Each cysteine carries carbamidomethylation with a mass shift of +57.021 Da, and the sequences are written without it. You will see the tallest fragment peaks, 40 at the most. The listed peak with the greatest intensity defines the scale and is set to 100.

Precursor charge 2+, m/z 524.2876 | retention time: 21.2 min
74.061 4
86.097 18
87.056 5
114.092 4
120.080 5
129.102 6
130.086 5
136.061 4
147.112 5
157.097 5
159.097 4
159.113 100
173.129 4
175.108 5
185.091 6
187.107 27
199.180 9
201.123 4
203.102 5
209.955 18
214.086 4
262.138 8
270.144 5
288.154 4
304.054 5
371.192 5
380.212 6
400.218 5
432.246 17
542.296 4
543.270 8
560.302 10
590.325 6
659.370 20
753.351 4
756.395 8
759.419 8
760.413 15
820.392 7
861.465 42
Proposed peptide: SVTTVQGLDK
Confidence: high, 99%
Mass error: -0.1 ppm
Backbone bonds with an ion: 7 of 9
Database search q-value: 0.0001
Stretches of unproven order: S1-V2, G7-L8
Annotated peaks: 147.11 [y1+ +K] | 262.14 [y2+ +D] | 432.25 [y4+ +GL] | 560.30 [y5+ +Q] | 659.37 [y6+ +V] | 760.41 [y7+ +T] | 861.47 [y8+ +T] | 187.11 [b2+ +SV] | 288.15 [b3+ +T] | 129.10 [y1-H2O+] | 130.09 [y1-NH3+] | 542.30 [y5-H2O+] | 543.27 [y5-NH3+] | 270.14 [b3-H2O+] | 371.19 [b4-H2O+] | 159.11 [a2+] | 173.13 [int. VT-CO] | 175.11 [int. TT-CO] | 185.09 [int. TT-H2O] | 201.12 [int. VT] | 203.10 [int. TT] | 74.06 [imm. T] | 86.10 [imm. L/I]

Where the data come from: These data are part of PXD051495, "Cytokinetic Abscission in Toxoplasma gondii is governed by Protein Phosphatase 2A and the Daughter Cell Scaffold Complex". Sample source (organism): Toxoplasma gondii. Cleaved with trypsin. Source instrument: Q Exactive HF.